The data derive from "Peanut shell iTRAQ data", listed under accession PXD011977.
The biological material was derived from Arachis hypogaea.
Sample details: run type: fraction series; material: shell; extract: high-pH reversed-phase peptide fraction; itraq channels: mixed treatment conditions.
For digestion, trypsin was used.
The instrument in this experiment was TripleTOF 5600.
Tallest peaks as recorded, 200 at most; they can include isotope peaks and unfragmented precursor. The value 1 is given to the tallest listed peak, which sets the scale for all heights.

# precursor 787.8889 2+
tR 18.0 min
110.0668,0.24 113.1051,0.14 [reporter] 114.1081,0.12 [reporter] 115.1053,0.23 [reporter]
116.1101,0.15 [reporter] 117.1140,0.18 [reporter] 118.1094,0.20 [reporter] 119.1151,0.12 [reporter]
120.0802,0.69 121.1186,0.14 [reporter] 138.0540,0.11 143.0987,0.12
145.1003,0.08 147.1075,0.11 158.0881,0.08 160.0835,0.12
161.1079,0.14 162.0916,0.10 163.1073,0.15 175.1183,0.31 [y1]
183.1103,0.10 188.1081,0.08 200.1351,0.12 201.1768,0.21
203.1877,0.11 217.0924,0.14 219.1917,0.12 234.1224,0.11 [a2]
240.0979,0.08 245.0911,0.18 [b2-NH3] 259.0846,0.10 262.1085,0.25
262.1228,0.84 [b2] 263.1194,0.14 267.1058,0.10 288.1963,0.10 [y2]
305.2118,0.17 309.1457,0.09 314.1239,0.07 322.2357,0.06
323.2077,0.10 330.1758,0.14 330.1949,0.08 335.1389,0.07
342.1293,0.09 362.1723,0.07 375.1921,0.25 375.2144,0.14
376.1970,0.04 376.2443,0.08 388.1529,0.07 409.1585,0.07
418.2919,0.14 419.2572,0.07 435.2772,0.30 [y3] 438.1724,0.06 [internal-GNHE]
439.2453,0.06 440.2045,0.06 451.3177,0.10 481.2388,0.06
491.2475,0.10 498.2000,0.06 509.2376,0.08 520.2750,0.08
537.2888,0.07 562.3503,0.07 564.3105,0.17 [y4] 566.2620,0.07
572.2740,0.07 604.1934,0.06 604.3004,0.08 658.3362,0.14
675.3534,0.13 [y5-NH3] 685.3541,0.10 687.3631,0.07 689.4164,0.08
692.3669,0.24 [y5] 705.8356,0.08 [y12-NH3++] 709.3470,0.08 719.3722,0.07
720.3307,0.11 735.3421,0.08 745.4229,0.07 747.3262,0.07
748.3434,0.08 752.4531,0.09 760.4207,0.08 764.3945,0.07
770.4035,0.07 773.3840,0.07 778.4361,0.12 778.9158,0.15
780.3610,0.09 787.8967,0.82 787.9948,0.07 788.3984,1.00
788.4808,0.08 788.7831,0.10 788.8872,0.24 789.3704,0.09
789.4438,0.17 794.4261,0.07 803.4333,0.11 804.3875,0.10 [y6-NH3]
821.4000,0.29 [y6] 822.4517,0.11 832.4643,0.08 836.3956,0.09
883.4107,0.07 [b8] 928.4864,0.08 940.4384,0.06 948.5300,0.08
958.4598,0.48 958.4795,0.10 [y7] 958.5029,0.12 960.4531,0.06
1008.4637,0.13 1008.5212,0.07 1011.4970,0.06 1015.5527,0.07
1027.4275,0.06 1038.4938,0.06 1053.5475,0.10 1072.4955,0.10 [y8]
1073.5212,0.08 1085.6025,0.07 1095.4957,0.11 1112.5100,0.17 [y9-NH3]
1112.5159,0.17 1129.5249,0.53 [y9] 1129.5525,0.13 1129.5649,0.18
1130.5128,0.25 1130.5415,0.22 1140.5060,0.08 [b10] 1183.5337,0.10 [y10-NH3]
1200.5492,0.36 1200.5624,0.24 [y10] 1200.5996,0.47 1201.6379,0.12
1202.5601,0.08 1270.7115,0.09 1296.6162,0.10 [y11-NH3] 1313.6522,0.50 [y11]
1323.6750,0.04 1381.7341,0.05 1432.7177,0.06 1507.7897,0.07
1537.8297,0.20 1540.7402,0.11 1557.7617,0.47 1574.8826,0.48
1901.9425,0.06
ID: FNLAGNHEQEFLR [0.99]
Modifications: none
Mass error: -0.3 ppm
Share of listed intensity explained: 27%
Observed mass: 1573.763 Da
Order taken from the database: F1-N2